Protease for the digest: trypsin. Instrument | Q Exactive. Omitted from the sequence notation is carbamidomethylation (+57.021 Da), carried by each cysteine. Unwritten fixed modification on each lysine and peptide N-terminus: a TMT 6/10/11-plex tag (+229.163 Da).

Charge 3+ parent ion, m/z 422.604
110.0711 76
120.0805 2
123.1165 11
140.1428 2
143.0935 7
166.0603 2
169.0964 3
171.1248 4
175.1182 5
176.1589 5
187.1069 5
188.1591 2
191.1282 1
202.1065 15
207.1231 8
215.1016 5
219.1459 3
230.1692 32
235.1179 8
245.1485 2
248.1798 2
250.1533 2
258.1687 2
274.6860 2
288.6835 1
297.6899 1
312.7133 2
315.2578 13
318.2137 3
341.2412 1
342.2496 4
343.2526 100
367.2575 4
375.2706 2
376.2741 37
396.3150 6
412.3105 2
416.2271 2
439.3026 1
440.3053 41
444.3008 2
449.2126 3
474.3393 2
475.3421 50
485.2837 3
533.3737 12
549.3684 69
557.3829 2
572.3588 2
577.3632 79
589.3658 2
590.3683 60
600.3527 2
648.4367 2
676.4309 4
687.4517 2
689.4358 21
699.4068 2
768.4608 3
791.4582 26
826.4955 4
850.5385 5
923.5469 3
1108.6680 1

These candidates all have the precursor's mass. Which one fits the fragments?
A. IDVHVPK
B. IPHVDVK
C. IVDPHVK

Choose B, IPHVDVK. Matched b and y ions by option: 3 for A, 11 for B and 5 for C.

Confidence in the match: 99%
Fragment matches: 343.2526: b1; 577.3632: b3; 110.0711: imm H; 549.3684: a3; 590.3683: y3; 475.3421: y2; 440.3053: b2; 376.2741: y1; 230.1692: intact tag; 791.4582: b5; 689.4358: y4; 315.2578: a1; 235.1179: internal PH; 207.1231: internal PH-CO; 187.1069: internal VD-CO; 215.1016: internal VD; 826.4955: y5; 676.4309: b4; 923.5469: y6; 449.2126: internal PHVD; 648.4367: a4; 412.3105: a2; 572.3588: y3-H2O